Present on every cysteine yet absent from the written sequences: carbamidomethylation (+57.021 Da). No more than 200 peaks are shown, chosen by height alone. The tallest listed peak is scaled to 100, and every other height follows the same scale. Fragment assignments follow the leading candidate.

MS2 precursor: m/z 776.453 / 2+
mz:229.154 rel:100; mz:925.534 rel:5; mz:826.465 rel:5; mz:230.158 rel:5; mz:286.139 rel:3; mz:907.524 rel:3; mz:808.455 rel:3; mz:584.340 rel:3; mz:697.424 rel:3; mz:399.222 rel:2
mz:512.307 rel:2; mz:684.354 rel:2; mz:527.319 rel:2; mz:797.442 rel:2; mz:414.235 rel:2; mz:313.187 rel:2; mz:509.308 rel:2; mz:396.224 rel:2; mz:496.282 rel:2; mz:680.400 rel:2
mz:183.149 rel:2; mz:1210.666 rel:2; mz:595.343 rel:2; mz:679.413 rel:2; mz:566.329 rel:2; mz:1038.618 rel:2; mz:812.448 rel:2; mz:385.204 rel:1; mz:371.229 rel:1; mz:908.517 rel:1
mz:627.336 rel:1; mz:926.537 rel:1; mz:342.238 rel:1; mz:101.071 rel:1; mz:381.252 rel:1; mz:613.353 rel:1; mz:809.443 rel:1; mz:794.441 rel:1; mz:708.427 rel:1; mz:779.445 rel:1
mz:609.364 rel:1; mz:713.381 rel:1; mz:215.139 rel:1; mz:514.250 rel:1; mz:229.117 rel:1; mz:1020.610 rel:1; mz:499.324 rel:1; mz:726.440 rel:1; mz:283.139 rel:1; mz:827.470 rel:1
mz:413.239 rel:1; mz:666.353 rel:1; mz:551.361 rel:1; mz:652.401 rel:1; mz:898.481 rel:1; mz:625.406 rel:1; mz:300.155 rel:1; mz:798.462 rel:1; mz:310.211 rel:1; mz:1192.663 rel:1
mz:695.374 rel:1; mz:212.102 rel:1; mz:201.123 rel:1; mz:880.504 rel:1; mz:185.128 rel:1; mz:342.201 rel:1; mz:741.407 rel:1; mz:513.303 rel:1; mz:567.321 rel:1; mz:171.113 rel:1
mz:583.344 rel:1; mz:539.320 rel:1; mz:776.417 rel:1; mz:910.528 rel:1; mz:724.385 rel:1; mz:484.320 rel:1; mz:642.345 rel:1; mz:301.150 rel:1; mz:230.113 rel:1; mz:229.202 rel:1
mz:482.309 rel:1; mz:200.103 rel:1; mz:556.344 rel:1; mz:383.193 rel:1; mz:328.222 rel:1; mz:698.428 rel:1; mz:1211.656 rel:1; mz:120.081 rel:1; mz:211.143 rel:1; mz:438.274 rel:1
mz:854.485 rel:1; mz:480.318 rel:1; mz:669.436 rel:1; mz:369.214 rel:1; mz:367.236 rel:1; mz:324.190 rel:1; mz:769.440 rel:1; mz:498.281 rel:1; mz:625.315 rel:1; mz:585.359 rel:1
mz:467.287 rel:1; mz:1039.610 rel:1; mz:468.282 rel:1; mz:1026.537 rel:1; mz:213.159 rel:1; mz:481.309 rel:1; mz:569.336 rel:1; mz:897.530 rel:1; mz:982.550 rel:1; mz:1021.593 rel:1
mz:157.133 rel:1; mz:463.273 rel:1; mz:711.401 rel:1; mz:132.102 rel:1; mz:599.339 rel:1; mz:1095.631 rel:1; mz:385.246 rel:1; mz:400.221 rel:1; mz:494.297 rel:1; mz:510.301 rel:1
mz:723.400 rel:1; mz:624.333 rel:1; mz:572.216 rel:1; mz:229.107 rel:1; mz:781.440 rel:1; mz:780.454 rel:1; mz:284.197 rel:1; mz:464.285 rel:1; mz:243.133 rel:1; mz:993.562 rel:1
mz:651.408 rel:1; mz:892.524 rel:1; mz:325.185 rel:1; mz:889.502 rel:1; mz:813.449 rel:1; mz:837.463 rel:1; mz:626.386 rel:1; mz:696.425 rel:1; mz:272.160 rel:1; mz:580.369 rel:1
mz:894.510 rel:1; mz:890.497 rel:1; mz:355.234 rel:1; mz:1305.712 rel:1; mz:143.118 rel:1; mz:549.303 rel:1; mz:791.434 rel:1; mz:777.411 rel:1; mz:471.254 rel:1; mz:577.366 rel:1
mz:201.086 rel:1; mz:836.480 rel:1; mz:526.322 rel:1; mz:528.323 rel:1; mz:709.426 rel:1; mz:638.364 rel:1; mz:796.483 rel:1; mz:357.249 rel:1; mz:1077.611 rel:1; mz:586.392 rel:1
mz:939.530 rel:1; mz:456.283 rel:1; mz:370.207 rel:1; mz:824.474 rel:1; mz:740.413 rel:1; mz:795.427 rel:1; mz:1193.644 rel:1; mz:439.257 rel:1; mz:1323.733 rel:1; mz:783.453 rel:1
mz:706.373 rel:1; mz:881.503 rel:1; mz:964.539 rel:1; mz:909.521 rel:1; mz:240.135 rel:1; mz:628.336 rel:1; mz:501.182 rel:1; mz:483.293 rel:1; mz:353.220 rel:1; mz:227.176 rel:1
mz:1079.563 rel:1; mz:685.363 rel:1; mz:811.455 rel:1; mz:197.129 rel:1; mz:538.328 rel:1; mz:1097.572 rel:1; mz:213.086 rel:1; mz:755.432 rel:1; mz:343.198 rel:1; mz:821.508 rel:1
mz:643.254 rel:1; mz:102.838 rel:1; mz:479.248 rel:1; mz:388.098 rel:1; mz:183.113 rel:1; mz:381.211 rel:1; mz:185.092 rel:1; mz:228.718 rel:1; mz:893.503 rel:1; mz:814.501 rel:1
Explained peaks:
y(1) 132.102
y(2) 229.154
y(3) 342.238
y(7) 726.440
b(2) 185.128
b(3) 313.187
b(4) 414.235
b(5) 527.319
b(6) 584.340
b(7) 697.424
b(8) 826.465
b(9) 925.534
b(10) 1038.618
b(11) 1095.631
b(12) 1210.666
y(2)-H2O 211.143
y(4)-H2O 439.257
y(6)-H2O 609.364
y(7)-H2O 708.427
y(8)-H2O 837.463
b(4)-H2O 396.224
b(5)-H2O 509.308
b(6)-H2O 566.329
b(7)-H2O 679.413
b(7)-NH3 680.400
b(8)-H2O 808.455
b(8)-NH3 809.443
b(9)-H2O 907.524
b(10)-H2O 1020.610
b(10)-NH3 1021.593
b(12)-H2O 1192.663
b(12)-NH3 1193.644
a(2) 157.133
a(5) 499.324
a(6) 556.344
internal-LG-CO 143.118
internal-LG 171.113
internal-TL-H2O 197.129
internal-AQ 200.103
internal-EV-CO 201.123
internal-QT-H2O 212.102
internal-VL 213.159
internal-TL 215.139
internal-EV 229.117
internal-QT 230.113
internal-LE 243.133
internal-TLG 272.160
internal-AQT-H2O 283.139
internal-LGL 284.197
internal-LGD 286.139
internal-GLE 300.155
internal-AQT 301.150
internal-LEV-H2O 324.190
internal-QTL-H2O 325.185
internal-LEV 342.201
internal-QTL 343.198
internal-GDIP 383.193
internal-TLGL 385.246
internal-GLEV 399.222
internal-QTLG 400.221
internal-LGLE 413.239
imm. Q 101.071
y(2) isotope 230.158
b(5) isotope 528.323
b(7) isotope 698.428
y(7)-H2O isotope 709.426
b(8) isotope 827.470
b(9) isotope 926.537
Possible peptides:
- LAQTLGLEVLGDIPL	99%
PTMs: none
Matched intensity: 70%
Protein match: Iron-sulfur cluster transfer protein NUBPL (NUBPL, Q8TB37)
Neutral mass: 1550.891 Da
Residues whose order the peaks leave open: L1-A2

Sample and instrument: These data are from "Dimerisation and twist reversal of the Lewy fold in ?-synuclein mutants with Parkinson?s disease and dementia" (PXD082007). The sample was taken from Homo sapiens. Conditions of this sample: material: brain; extract: sarkosyl-insoluble fraction; method: label-free LC-MS/MS, Q Exactive Plus. The peptides come from proteins digested with trypsin. Fragmented using HCD.